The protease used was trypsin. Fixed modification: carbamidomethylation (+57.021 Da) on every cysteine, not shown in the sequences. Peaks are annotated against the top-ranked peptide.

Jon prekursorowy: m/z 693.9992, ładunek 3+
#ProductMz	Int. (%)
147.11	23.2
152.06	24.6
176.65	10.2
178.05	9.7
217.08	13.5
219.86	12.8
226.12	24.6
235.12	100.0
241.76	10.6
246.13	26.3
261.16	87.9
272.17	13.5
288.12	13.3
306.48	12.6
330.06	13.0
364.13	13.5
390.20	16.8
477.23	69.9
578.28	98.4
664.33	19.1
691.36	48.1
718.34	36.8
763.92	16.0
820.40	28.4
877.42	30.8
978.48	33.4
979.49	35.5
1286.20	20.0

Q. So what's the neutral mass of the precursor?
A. The value is 2078.976 Da, the product of (m/z − 1.00728) and 3.

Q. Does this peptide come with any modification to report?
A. Yes. On the peptide: oxidation on M9.

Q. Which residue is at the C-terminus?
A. K = lysine.

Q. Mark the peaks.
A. 235.12 [PH internal], 578.28 [y5], 261.16 [y2], 477.23 [y4], 691.36 [y6], 979.49 [y9 13C], 978.48 [y9], 877.42 [y8], 820.40 [y7], 147.11 [y1], 390.20 [y3], 217.08 [SE internal], 288.12 [TGE internal]

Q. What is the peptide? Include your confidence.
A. YKPHGVCLM[+15.9949]TGEITSENK
ID confidence: 0.99

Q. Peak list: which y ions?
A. y1, y2, y3, y4, y5, y6, y7, y8 and y9.

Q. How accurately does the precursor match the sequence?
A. Against the calculated m/z of 693.9994, the error is -0.4 ppm.

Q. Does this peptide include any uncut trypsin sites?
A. It has none.